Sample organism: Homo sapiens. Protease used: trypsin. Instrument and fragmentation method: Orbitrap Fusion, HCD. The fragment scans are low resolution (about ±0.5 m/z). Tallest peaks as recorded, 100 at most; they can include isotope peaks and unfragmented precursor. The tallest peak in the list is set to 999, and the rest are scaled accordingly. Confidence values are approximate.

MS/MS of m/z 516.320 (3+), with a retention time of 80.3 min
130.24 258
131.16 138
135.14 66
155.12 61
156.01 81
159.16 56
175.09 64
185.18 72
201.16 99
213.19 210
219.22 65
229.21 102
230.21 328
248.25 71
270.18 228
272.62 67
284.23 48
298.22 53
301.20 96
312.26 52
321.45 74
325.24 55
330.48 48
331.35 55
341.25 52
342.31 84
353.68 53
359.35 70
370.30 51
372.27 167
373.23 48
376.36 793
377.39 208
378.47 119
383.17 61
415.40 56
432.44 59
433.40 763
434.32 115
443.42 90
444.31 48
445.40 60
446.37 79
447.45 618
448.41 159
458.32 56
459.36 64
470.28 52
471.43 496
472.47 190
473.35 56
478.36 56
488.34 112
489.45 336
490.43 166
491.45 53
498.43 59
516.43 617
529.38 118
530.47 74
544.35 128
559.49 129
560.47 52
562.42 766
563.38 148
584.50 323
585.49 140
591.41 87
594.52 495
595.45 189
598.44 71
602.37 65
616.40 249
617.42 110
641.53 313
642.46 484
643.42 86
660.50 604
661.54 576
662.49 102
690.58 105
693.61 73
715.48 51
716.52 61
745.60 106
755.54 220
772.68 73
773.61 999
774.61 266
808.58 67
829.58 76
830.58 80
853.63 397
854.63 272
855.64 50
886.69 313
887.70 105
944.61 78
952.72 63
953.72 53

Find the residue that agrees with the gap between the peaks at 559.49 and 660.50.
The two peaks differ by 101.01; this matches threonine (T), residue mass 101.05.

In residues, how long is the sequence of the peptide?
Peptide length = 10 residues.

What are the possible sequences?
[TMT6plex]-ESLTLIVEGK[TMT6plex]
Est. probability: 0.99
Close rivals: -

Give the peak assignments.
376.36  y1
433.40  y2
562.42  y3
661.54  y4
446.37  b2
559.49  b3
660.50  b4
773.61  b5
886.69  b6
415.40  y2-H2O
642.46  b4-H2O
755.54  b5-H2O
377.39  y1 M+1
434.32  y2 M+1
560.47  b3 M+1
563.38  y3 M+1
643.42  b4-H2O M+1
662.49  y4 M+1

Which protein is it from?
CD166 antigen (ALCAM, Q13740), residues 406 to 415.